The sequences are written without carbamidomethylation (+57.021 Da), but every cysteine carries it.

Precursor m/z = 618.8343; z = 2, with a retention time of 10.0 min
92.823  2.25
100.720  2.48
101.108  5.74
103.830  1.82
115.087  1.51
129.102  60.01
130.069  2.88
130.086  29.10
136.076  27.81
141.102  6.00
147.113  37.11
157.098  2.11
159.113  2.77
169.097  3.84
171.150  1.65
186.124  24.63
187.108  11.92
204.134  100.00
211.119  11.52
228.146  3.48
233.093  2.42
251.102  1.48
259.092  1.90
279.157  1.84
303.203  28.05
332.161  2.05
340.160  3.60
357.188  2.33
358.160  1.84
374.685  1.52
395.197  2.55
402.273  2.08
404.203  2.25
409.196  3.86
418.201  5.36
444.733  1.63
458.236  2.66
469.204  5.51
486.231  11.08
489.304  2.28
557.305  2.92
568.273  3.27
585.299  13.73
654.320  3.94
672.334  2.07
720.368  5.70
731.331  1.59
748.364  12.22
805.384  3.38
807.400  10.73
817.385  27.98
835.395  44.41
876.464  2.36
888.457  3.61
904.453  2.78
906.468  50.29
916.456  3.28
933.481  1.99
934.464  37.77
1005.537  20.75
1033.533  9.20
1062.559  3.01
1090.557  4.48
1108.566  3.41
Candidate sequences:
- AREEVYSVVGK, probability 0.99
Chemical formula: C54H89N15O18; Precursor mass error: +2.5 ppm; Intensity explained: 92%; Bond coverage: 9 of 10; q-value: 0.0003; Order not fixed by the main ion series: A1-R2
Fragment ions: y_2 at 204.134, y_1-H2O at 129.102, a_8 at 906.468, b_7 at 835.395, b_8 at 934.464, y_1 at 147.113, y_1-NH3 at 130.086, y_3 at 303.203, b_7-H2O at 817.385, immonium Y at 136.076, y_2-H2O at 186.124, a_9 at 1005.537, b_5 at 585.299, b_6 at 748.364, y_2-NH3 at 187.108, b_2-NH3 at 211.119, b_4 at 486.231, a_7 at 807.400, b_9 at 1033.533, immonium K at 101.108, a_6 at 720.368, b_4-NH3 at 469.204, b_7^2 at 418.201, b_10 at 1090.557, b_7-H2O^2 at 409.196, b_3-NH3 at 340.160, b_2 at 228.146, b_8-H2O at 916.456, b_5-NH3 at 568.273, a_10 at 1062.559, a_5 at 557.305, a_4 at 458.236, YS-H2O internal at 233.093, b_3 at 357.188, y_5 at 489.304, VG internal at 157.098, y_4 at 402.273, EE internal at 259.092, EEV internal at 358.160, b_6-NH3 at 731.331, b_6^2 at 374.685, YS internal at 251.102

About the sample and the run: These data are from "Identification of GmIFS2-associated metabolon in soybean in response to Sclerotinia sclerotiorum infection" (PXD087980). The sample was taken from Glycine max. Sample conditions: strain: Williams 82; material: stem; genotype: GmIFS2-YFP transgenic; treatment: Sclerotinia sclerotiorum infection; extract: anti-GFP co-immunoprecipitation. The digest was prepared with trypsin. The data come from Q Exactive.